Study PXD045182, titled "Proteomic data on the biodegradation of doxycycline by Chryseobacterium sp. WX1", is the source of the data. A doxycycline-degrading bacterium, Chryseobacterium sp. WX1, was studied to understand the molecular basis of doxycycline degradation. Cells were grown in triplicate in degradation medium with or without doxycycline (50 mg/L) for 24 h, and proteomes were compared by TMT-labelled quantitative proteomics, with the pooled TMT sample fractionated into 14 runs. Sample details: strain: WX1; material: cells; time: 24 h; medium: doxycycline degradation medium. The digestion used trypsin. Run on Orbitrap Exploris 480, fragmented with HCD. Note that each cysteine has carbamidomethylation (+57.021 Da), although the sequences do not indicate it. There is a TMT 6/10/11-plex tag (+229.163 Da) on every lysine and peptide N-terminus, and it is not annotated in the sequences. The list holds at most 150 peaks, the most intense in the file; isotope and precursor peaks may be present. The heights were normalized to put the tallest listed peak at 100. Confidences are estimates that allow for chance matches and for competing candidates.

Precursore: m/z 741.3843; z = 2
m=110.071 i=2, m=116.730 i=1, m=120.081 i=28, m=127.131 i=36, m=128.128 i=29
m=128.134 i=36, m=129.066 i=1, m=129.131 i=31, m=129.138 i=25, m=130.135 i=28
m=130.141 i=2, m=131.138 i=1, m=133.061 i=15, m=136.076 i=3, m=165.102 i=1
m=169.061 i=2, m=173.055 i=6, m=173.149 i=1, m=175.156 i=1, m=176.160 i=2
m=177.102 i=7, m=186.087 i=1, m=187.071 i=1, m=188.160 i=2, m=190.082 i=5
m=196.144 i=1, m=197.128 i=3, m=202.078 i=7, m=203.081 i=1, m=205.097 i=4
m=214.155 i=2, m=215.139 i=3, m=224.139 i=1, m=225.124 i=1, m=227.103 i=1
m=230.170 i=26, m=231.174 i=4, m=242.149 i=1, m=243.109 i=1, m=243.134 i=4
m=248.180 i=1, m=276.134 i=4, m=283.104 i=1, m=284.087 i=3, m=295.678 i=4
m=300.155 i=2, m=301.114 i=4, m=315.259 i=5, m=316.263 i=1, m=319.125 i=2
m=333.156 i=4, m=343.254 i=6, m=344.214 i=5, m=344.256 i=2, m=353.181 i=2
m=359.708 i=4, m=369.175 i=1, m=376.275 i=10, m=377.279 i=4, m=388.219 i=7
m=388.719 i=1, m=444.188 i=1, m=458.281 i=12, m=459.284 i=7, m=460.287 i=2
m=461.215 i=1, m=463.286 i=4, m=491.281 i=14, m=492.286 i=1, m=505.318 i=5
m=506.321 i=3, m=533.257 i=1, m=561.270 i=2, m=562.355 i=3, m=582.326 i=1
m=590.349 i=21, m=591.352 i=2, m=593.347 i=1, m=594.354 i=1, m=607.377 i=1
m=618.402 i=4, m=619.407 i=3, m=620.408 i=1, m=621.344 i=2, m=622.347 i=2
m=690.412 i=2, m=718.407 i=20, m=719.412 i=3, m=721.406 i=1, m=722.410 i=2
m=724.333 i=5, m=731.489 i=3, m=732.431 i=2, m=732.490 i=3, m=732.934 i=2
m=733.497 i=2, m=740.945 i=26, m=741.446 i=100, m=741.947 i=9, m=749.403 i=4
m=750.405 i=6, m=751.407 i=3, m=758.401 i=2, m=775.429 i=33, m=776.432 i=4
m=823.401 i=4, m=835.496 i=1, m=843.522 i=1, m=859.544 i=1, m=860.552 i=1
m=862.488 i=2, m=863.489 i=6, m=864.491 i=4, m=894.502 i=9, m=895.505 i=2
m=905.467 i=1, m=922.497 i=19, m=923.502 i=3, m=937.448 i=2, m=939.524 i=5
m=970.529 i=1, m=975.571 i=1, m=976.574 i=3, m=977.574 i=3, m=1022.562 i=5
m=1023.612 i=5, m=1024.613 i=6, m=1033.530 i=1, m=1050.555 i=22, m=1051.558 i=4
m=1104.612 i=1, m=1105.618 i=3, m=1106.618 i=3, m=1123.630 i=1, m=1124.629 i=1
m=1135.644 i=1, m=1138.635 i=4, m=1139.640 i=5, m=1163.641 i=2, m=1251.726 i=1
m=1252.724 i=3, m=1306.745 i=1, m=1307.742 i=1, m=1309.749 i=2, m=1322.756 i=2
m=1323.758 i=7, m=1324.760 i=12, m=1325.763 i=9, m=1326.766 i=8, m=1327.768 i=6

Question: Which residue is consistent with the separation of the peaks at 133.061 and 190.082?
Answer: That is a gap of 57.021, so it matches glycine (G) (residue mass 57.021).

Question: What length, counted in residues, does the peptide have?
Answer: Its length is 11 residues.

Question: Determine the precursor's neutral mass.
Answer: The m/z less the proton mass (1.00728), all multiplied by 2, is 1480.754 Da.

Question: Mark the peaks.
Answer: {"133.061": "y1", "190.082": "y2", "319.125": "y3", "344.214": "b1", "491.281": "b2", "590.349": "b3", "718.407": "b4", "775.429": "b5", "922.497": "b6", "1050.555": "b7", "1163.641": "b8", "173.055": "y2-NH3", "301.114": "y3-H2O", "758.401": "b5-NH3", "905.467": "b6-NH3", "1033.530": "b7-NH3", "463.286": "a2", "562.355": "a3", "690.412": "a4", "894.502": "a6", "1022.562": "a7", "1135.644": "a8", "169.061": "internal EG-H2O", "177.102": "internal GF-CO", "186.087": "internal QG", "187.071": "internal EG", "205.097": "internal GF", "214.155": "internal QI-CO", "215.139": "internal IE-CO", "225.124": "internal IE-H2O", "242.149": "internal QI", "243.134": "internal IE", "276.134": "internal FQ", "300.155": "internal IEG", "333.156": "internal QGF", "461.215": "internal QGFQ", "120.081": "immonium F", "230.170": "whole tag", "127.131": "reporter", "128.128": "reporter", "128.134": "reporter", "129.131": "reporter", "129.138": "reporter", "130.135": "reporter", "130.141": "reporter", "131.138": "reporter", "231.174": "whole tag iso1", "492.286": "b2 iso1", "591.352": "b3 iso1", "719.412": "b4 iso1", "776.432": "b5 iso1", "895.505": "a6 iso1", "923.502": "b6 iso1", "1051.558": "b7 iso1"}

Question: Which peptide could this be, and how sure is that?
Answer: NFVQGFQIEGN [almost certain]

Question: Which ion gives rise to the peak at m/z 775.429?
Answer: For m/z 775.429, the assignment is b5: the first 5 residues (NFVQG), charge 1+.

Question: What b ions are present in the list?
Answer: b1, b2, b3, b4, b5, b6, b7 and b8.